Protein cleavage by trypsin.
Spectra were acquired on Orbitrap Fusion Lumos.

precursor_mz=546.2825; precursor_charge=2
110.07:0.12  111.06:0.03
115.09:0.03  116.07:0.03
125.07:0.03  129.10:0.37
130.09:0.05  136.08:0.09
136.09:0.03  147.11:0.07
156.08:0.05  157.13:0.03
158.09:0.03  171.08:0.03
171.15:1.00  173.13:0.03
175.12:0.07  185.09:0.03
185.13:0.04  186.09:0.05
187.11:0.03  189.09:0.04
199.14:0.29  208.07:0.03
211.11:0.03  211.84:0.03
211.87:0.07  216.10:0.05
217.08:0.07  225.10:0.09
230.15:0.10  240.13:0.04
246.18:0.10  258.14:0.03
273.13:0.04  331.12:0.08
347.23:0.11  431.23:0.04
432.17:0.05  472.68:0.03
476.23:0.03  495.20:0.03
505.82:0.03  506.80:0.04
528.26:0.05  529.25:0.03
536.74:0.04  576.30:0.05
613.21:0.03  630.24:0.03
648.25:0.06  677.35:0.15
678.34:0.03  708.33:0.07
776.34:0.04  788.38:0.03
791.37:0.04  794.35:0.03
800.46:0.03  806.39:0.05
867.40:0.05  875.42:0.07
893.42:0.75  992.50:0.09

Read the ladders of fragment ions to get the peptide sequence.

The precursor has m/z 546.2825 and charge 2+, which gives a neutral mass of 1090.550 Da.

Start at 19.018 (water plus a proton) and follow the y series from the C-terminus:
y2 246.18: +227.16 = maybe K + V; order not shown
y3 347.23: +101.05 = T
y5 576.30: +229.07 = maybe D + N; order not shown
y6 677.35: +101.05 = T
y7 806.39: +129.04 = E
y8 893.42: +87.03 = S
y9 992.50: +99.08 = V
What is left from the last y ion to MH+: 99.06 = V

Partial sequence: VVSET[gap 229.07]T[gap 227.16].

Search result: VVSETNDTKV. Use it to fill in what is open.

229.07 = ND (calculated 229.070)
227.16 = KV (calculated 227.163)
Total: 1090.551 Da calculated, 1090.550 Da from the precursor.

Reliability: 99%
Annotated peaks: 171.15: a2, 893.42: y8, 199.14: b2, 677.35: y6, 347.23: y3, 246.18: y2, 230.15: int. TK, 992.50: y9, 331.12: int. TND, 875.42: y8-18, 217.08: int. SE, 806.39: y7, 576.30: y5, 432.17: int. SETN, 216.10: int. TN, 189.09: int. SE-28, 788.38: y7-18, 187.11: int. VS